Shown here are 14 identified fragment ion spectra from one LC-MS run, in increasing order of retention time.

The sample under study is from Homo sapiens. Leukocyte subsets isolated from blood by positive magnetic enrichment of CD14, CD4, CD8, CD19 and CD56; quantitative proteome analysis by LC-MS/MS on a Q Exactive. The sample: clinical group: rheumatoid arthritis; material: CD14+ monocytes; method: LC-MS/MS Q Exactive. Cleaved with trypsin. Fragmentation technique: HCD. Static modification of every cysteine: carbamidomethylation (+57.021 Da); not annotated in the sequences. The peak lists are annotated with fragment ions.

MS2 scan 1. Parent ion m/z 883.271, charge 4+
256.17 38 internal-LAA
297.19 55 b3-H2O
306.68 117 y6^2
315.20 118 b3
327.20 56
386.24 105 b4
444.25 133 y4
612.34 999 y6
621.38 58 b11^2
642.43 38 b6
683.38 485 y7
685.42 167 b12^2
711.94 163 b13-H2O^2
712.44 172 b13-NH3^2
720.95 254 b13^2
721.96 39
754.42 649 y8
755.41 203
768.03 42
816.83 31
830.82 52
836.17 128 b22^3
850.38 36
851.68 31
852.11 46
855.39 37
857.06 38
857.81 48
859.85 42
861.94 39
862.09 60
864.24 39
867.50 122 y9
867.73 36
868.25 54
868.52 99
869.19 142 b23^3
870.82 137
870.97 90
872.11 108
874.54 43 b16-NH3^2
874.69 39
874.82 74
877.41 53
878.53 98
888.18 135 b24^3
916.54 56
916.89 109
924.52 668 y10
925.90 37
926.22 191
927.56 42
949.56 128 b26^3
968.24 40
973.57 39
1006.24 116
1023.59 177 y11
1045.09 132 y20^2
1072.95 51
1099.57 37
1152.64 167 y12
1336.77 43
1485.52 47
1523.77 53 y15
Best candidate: SKVAKKIKTQEKAPVKKINQEEVGLAAPAPTAR isolated at M+1 (confidence 0.90)
Modified residues: none | Formula: C156H274N46O46 | Monoisotopic mass: 3528.0515 Da

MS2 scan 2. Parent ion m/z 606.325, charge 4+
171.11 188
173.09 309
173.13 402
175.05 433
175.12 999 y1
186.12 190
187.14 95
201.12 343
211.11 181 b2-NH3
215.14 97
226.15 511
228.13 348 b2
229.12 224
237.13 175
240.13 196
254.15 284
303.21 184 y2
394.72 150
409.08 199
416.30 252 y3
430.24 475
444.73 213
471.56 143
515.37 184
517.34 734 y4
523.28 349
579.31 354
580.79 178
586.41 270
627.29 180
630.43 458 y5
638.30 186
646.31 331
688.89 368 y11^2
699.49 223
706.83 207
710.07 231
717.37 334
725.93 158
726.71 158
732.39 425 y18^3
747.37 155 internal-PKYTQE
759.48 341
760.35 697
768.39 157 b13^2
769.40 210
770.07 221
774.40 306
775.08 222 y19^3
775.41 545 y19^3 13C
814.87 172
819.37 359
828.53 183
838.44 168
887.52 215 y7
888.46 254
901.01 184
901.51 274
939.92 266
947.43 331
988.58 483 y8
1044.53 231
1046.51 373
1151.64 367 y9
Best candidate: VQFRNQGSEPKYTQELTLKR (confidence 0.99)
Modified residues: none | Formula: C106H172N32O33 | Monoisotopic mass: 2421.2765 Da

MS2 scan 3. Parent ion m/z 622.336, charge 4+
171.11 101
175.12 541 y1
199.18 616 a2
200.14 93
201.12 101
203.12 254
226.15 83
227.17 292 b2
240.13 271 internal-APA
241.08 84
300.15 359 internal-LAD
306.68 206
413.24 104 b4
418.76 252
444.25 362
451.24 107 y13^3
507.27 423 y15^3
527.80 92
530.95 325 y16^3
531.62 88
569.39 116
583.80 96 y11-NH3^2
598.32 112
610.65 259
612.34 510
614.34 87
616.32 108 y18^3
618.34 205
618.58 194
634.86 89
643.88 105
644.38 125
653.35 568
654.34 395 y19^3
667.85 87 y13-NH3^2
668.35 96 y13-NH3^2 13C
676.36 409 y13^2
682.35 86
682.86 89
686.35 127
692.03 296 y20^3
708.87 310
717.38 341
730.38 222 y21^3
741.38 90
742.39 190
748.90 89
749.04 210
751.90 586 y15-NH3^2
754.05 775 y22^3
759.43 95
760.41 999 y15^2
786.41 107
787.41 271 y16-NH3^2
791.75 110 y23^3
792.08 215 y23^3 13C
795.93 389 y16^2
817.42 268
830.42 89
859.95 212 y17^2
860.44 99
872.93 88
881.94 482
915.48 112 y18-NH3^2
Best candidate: ILADLNQQAPAPAPAERREGAAAR (confidence 0.90)
Modified residues: none | Formula: C105H176N36O34 | Monoisotopic mass: 2485.3150 Da

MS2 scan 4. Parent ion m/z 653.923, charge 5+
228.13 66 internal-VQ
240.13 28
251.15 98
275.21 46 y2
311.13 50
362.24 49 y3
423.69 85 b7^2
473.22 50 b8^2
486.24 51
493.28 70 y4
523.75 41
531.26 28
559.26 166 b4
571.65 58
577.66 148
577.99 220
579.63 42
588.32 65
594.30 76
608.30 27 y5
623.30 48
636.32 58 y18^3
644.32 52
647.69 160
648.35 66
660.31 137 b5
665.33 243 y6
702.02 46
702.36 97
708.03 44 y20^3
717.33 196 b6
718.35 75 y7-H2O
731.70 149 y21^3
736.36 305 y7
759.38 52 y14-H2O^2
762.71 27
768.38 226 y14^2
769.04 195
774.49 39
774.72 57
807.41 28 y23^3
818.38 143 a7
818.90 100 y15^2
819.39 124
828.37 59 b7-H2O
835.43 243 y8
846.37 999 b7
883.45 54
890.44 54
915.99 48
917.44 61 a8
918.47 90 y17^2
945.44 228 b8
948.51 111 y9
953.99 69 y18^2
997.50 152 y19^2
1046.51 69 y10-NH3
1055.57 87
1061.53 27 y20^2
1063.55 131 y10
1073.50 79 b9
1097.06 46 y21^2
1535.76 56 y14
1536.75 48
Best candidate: SRWETGEVQAQSAAKTPSCKDIVAGDMSKK (confidence 0.99)
Modified residues: only the fixed ones | Formula: C136H225N41O48S2 | Monoisotopic mass: 3264.5867 Da

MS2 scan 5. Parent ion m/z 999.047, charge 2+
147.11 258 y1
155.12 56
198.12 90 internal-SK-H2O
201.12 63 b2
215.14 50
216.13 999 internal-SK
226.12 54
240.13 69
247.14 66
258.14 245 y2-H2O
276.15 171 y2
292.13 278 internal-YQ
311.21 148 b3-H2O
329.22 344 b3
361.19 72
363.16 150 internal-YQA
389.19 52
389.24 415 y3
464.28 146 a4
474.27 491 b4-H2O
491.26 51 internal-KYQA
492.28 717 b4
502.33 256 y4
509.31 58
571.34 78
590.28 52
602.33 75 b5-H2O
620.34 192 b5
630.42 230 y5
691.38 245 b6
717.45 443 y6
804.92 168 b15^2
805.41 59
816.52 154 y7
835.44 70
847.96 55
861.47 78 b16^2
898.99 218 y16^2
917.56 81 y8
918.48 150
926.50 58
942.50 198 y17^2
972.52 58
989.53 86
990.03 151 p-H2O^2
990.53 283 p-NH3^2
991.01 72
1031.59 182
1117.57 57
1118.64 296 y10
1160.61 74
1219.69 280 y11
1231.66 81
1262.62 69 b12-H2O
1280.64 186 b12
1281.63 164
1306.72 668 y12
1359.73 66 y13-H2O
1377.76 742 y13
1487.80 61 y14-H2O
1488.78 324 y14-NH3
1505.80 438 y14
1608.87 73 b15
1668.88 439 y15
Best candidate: LSKYQASTSNTVSKLLEK (confidence 0.99)
Modified residues: none | Formula: C87H149N23O30 | Monoisotopic mass: 1996.0841 Da

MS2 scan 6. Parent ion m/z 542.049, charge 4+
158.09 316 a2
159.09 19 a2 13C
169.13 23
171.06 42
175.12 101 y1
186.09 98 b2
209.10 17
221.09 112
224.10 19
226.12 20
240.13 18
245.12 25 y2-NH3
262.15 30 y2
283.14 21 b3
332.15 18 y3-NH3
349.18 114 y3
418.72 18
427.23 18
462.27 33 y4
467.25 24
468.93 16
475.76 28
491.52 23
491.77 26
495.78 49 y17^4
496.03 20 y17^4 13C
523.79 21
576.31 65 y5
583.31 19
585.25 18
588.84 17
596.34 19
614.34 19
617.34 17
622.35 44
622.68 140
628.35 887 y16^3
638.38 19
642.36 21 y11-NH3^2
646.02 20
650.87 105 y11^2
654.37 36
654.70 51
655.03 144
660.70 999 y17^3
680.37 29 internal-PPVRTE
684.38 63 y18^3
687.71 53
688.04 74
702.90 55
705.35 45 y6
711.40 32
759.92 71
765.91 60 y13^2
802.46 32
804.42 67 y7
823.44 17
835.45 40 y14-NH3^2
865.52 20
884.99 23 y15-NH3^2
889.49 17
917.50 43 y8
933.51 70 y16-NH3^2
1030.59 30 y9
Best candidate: NAPPVRTENRLIVENLSSR (confidence 0.99)
Modified residues: none | Formula: C91H157N31O30 | Monoisotopic mass: 2164.1713 Da

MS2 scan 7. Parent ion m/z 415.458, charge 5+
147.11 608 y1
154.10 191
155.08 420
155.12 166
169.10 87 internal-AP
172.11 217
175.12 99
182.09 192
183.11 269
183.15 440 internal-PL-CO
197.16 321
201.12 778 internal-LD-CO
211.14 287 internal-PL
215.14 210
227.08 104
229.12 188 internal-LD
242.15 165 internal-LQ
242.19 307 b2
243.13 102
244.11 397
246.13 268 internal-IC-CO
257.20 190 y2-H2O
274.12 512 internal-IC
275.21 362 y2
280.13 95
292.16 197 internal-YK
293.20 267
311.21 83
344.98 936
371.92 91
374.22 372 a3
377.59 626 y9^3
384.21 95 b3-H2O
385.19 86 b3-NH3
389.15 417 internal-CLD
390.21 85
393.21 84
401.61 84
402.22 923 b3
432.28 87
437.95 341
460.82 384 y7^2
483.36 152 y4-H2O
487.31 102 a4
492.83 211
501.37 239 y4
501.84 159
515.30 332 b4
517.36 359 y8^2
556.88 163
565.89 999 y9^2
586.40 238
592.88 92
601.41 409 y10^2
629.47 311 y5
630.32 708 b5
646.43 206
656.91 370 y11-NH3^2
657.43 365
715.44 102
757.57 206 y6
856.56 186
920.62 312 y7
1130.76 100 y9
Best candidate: KICLDLQAPLYKKIIKK isolated at M+1 (confidence 0.90)
Modified residues: only the fixed ones | Formula: C97H170N24O23S | Monoisotopic mass: 2071.2591 Da

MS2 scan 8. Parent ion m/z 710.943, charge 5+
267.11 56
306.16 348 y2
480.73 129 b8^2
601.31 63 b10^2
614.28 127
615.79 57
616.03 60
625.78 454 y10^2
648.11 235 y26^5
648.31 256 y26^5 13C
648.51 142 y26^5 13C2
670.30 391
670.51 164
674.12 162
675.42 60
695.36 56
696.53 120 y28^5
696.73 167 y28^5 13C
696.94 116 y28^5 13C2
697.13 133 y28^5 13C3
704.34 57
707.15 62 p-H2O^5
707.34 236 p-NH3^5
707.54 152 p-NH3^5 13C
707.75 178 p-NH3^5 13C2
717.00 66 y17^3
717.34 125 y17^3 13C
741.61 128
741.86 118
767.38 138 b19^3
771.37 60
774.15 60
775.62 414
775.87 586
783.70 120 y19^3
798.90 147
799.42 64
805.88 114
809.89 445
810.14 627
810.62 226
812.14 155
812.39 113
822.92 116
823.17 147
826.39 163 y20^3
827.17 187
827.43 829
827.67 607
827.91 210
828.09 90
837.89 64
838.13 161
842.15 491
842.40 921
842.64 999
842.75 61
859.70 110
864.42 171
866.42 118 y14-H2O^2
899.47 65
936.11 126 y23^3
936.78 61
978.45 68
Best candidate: ALEHHRSEIQAEQDRKIEEVRDAMENEMR isolated at M+1 (confidence 0.85)
Modified residues: none | Formula: C144H237N49O52S2 | Monoisotopic mass: 3548.6849 Da

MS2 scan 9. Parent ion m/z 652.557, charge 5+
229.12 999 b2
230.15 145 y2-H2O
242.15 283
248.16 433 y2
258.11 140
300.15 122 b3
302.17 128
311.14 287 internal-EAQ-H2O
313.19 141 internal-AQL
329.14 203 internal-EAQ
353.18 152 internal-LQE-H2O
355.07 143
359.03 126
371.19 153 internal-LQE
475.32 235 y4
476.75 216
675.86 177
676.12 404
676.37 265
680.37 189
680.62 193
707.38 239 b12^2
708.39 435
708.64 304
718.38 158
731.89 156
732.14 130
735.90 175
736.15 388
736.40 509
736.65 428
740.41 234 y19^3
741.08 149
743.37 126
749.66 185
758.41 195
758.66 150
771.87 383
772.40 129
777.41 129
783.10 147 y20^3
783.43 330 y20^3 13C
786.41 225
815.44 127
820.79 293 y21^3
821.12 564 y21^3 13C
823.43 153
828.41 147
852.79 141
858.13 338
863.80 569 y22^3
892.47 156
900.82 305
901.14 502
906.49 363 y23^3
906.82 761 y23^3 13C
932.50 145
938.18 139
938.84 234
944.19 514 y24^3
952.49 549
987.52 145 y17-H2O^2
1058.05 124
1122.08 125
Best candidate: VEAQLQELQVKFNEGERVRTELADKVTK isolated at M+1 (confidence 0.85)
Modified residues: none | Formula: C141H237N41O47 | Monoisotopic mass: 3256.7416 Da

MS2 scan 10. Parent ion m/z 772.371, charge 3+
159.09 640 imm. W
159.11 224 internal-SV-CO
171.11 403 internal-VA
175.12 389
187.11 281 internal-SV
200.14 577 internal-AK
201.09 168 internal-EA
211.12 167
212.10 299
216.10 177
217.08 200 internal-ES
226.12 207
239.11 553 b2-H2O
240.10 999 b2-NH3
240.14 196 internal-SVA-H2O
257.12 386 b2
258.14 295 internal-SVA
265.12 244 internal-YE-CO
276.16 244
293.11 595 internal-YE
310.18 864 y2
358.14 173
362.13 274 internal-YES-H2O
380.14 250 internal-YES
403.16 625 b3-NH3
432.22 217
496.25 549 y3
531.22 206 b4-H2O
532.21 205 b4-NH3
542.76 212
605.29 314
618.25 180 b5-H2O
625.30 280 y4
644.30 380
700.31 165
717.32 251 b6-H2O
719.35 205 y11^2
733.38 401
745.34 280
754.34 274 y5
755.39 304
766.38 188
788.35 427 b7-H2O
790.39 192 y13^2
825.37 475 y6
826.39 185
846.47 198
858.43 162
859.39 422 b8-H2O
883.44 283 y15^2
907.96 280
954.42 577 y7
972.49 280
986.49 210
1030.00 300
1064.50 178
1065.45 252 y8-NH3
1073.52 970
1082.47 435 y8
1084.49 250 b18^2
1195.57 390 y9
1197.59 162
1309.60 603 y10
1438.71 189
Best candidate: QQYESVAAKNLQEAEEWYK isolated at M+1 (confidence 0.90)
Modified residues: none | Formula: C103H152N26O35 | Monoisotopic mass: 2313.0913 Da

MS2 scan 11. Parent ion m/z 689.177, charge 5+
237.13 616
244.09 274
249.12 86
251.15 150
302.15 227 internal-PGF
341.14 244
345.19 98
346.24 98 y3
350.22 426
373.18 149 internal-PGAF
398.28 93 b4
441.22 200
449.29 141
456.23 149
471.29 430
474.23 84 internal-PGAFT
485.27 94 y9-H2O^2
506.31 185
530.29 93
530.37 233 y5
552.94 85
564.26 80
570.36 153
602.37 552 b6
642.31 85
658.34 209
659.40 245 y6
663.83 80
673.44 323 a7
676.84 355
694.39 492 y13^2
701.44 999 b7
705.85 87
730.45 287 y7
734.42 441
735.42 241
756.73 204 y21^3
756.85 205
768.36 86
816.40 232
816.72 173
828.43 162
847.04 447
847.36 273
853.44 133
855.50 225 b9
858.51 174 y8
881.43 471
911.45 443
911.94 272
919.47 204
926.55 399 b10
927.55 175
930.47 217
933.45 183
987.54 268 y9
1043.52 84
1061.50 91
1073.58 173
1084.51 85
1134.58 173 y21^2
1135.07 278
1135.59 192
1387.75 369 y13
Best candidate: KGVLFGVPGAFTPGCSKTHLPGFVEQAEALKAK (confidence 0.90)
Modified residues: only the fixed ones | Formula: C158H249N41O43S | Monoisotopic mass: 3440.8279 Da

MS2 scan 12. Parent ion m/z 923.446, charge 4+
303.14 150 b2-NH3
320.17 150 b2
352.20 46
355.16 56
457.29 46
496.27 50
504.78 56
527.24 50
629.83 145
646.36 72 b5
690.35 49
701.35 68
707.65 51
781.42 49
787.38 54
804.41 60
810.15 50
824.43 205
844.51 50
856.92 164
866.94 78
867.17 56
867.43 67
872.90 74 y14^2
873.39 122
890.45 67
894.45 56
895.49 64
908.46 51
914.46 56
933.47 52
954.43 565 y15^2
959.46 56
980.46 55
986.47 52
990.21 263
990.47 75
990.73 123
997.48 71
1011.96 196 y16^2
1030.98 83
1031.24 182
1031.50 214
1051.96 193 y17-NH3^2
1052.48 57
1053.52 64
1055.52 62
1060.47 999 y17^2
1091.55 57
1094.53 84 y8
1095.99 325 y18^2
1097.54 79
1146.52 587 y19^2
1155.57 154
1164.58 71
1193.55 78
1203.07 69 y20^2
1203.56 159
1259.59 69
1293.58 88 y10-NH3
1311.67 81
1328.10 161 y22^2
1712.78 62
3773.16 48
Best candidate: YRPTKNYLSYLTAPDYSAFETDIMRNEFER (confidence 0.90)
Modified residues: none | Formula: C166H244N42O52S | Monoisotopic mass: 3689.7460 Da

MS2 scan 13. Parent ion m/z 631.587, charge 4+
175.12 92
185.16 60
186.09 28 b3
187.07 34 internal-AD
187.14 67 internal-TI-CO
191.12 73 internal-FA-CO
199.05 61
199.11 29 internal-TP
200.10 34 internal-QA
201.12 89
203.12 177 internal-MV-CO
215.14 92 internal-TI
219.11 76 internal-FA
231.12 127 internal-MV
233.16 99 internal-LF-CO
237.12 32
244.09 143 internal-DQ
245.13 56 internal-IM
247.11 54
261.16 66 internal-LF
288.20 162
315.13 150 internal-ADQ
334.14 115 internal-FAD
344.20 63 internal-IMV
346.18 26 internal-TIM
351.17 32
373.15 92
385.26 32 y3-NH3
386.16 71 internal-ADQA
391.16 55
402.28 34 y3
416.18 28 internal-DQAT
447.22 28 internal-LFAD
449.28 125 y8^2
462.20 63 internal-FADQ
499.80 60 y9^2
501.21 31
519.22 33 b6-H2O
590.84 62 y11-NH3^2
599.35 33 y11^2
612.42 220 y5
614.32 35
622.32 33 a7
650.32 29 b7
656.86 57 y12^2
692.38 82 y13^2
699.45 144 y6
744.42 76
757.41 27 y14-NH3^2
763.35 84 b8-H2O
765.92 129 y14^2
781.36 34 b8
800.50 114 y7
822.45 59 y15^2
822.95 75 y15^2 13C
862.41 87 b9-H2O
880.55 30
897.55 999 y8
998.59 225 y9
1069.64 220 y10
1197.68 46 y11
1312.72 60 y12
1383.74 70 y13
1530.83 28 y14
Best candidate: GAGSYTIMVLFADQATPTSPIRVK (confidence 0.99)
Modified residues: none | Formula: C113H183N29O34S | Monoisotopic mass: 2522.3203 Da

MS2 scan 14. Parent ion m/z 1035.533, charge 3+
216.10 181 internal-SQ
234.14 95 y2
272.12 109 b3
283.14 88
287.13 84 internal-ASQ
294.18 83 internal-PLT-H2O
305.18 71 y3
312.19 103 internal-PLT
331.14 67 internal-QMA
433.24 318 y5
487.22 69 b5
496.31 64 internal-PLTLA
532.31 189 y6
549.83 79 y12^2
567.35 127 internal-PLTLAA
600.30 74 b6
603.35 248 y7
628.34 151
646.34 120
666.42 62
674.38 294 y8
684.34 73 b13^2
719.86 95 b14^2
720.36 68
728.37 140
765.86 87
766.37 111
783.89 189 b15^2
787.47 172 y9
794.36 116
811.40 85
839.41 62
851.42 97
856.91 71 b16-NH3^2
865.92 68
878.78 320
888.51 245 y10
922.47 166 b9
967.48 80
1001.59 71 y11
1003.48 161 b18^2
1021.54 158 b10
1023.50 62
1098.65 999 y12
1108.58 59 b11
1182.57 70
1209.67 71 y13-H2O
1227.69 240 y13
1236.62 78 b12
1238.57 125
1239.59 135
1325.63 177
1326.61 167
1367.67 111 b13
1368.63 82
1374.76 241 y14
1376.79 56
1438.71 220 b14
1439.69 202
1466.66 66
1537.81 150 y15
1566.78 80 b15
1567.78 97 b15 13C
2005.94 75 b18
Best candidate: AEASQLGHKVSQMAQYFEPLTLAAVGAASK isolated at M+1 (confidence 0.90)
Modified residues: none | Formula: C137H219N37O43S | Monoisotopic mass: 3102.5808 Da